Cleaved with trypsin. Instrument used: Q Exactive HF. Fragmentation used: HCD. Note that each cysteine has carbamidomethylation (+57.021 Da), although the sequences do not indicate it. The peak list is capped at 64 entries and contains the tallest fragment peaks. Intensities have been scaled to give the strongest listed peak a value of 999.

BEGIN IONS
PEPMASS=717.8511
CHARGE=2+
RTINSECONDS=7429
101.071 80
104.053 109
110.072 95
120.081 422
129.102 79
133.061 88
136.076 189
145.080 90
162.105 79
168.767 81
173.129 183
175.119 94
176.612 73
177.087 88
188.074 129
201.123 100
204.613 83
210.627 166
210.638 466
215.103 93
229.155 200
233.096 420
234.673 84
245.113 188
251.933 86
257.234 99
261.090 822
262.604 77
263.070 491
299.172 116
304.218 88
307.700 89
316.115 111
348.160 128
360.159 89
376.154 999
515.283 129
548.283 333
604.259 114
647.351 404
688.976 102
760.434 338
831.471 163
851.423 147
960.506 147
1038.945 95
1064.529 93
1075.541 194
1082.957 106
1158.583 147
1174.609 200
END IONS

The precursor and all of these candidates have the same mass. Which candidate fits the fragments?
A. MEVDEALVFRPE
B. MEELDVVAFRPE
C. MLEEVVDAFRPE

Pick A, MEVDEALVFRPE.

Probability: 99%
Annotated peaks: 104.053 is imm M, 120.081 is imm F, 233.096 is a2, 245.113 is y2, 261.090 is b2, 316.115 is internal-DEA, 360.159 is b3, 548.283 is y4, 647.351 is y5, 760.434 is y6, 831.471 is y7, 960.506 is y8, 1075.541 is y9, 1174.609 is y10